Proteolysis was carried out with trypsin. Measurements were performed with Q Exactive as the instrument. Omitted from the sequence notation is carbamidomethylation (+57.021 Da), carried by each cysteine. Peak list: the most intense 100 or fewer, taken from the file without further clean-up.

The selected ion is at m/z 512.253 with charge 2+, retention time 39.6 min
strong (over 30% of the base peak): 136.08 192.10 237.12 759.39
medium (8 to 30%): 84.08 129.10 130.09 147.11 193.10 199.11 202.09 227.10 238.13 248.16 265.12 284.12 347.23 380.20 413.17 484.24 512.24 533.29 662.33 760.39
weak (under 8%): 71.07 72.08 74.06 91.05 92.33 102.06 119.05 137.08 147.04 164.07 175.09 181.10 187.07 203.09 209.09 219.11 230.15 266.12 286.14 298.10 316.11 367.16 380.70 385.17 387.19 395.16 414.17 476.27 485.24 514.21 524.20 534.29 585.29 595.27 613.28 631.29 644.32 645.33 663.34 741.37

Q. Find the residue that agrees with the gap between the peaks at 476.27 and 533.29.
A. Delta = 57.02; match: glycine (G) (residue mass 57.02).

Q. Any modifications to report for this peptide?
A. Nope.

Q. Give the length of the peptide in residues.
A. 9 residues.

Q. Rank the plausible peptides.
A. YTPEGEVTK, confident, 99%

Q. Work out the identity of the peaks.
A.
72.08	imm(V)
74.06	imm(T)
84.08	imm(K-NH3)
102.06	imm(E)
129.10	y1-H2O
130.09	y1-NH3
136.08	imm(Y)
137.08	imm(Y) isotope
147.11	y1
181.10	int TP-H2O
187.07	int EG
199.11	int TP
209.09	int PE-H2O
227.10	int PE
230.15	y2-H2O
237.12	a2
238.13	a2 isotope
248.16	y2
265.12	b2
266.12	b2 isotope
284.12	int PEG
286.14	int GEV
298.10	int EGE-H2O
316.11	int EGE
347.23	y3
380.20	y7++
380.70	y7++ isotope
385.17	int TPEG
387.19	int GEVT
413.17	int PEGE
414.17	int PEGE isotope
476.27	y4
512.24	int PEGEV
533.29	y5
534.29	y5 isotope
613.28	int PEGEVT
644.32	y6-H2O
645.33	y6-H2O isotope
662.33	y6
663.34	y6 isotope
741.37	y7-H2O
759.39	y7
760.39	y7 isotope

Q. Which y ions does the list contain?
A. y1, y2, y3, y4, y5, y6 and y7.

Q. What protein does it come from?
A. Calcium-transporting ATPase (atp2a1, Q642Z0), residues 389 to 397 (not unique: other genes encoding it, 1).

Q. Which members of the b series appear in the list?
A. b2.